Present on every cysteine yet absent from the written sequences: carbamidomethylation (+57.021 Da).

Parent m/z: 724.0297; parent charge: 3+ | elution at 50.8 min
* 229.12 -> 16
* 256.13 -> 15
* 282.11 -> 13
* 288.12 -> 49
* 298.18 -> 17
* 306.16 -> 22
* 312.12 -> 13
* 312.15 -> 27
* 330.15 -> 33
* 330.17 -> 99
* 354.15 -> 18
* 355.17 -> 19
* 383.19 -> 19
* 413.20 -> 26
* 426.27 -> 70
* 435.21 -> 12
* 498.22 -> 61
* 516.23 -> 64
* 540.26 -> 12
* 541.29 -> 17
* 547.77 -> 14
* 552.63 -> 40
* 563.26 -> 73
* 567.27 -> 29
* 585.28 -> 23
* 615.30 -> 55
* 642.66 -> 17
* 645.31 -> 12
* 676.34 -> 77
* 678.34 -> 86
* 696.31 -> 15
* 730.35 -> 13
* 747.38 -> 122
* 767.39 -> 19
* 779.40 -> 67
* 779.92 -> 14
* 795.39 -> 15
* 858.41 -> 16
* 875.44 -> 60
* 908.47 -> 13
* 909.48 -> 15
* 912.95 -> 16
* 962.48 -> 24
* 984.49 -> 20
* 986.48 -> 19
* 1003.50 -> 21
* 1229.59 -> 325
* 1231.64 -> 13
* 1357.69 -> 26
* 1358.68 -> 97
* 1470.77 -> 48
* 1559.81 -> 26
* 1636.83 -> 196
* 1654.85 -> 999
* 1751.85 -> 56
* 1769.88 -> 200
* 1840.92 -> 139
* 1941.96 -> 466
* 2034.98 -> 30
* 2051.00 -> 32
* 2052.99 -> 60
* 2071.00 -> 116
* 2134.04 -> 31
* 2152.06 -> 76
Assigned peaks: b2 = 229.12, TAD internal = 288.12, PSL internal = 298.18, y2 = 306.16, b3-H2O = 312.15, b3 = 330.17, b4-H2O = 383.19, DPSL internal = 413.20, PSLK internal = 426.27, b5-H2O = 498.22, b5 = 516.23, y4 = 563.26, y10++ = 615.30, y5 = 676.34, y6-NH3 = 730.35, y6 = 747.38, y13++ = 779.40, b8-H2O = 795.39, y7-NH3 = 858.41, y7 = 875.44, y17-H2O++ = 962.48, y8-NH3 = 986.48, y8 = 1003.50, y10 = 1229.59, y11 = 1357.69, y12 = 1470.77, y14-H2O = 1636.83, y14 = 1654.85, y15 = 1769.88, y16 = 1840.92, y17 = 1941.96, y18-H2O = 2052.99, y18 = 2071.00
Hits:
1. VETADPSLKPEQQAIQEMR (0.99)
PTMs: none
Monoisotopic mass: 2169.0736 Da
Share of listed intensity explained: 81%
Measured neutral mass: 2169.067 Da

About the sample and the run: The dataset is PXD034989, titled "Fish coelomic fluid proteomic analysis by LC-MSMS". Digest: trypsin. What were the spectra measured on? timsTOF Pro.